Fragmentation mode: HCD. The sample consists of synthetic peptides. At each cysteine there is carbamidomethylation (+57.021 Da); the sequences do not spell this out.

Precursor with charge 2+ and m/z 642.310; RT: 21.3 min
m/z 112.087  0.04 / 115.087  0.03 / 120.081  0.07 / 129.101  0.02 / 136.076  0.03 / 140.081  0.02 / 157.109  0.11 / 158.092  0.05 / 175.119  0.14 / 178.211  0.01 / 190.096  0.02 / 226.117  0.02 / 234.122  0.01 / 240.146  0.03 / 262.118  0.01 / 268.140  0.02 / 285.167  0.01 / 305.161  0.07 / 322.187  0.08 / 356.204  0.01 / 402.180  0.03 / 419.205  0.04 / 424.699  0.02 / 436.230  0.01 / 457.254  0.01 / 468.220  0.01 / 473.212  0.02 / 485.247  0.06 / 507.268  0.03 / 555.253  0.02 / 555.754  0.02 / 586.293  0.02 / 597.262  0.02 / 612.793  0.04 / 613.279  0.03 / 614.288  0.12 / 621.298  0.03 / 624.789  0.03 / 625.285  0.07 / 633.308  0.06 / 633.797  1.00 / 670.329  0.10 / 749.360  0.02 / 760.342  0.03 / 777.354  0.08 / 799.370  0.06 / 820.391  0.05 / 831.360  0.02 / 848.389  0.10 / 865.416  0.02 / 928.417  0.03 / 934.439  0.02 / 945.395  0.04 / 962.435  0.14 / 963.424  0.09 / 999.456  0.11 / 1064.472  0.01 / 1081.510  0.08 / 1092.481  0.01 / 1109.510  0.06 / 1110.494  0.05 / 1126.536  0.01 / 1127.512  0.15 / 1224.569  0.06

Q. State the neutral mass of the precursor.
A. The m/z less the proton mass (1.00728), all multiplied by 2, is 1282.605 Da.

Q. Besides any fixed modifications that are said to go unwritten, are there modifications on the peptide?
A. Modifications to report: none.

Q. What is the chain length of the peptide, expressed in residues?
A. Number of residues: 10.

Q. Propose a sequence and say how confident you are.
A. RQAEEYANFR
Estimated confidence: almost certain

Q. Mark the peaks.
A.
- imm R-NH3, 112.087
- imm F, 120.081
- imm Y, 136.076
- y1-H2O, 157.109
- y1-NH3, 158.092
- y1, 175.119
- internal NF-CO, 234.122
- internal NF, 262.118
- b2-NH3, 268.140
- b2, 285.167
- y2-NH3, 305.161
- y2, 322.187
- b3, 356.204
- y3-NH3, 419.205
- b7 2+, 424.699
- y3, 436.230
- a4, 457.254
- b4-NH3, 468.220
- b4, 485.247
- y4, 507.268
- b9 2+, 555.253
- b9 2+ M+1, 555.754
- a5, 586.293
- b5-NH3, 597.262
- b5, 614.288
- parent-H2O 2+, 633.308
- parent-NH3 2+, 633.797
- y5, 670.329
- a6, 749.360
- b6, 777.354
- y6, 799.370
- a7, 820.391
- b7-NH3, 831.360
- b7, 848.389
- y7, 928.417
- a8, 934.439
- b8, 962.435
- y8, 999.456
- a9, 1081.510
- b9-NH3, 1092.481
- b9, 1109.510
- y9-NH3, 1110.494
- y9, 1127.512

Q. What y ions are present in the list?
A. y1, y2, y3, y4, y5, y6, y7, y8 and y9.

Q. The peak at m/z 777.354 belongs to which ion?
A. m/z 777.354 = b6; the first 6 residues (RQAEEY), charge 1+.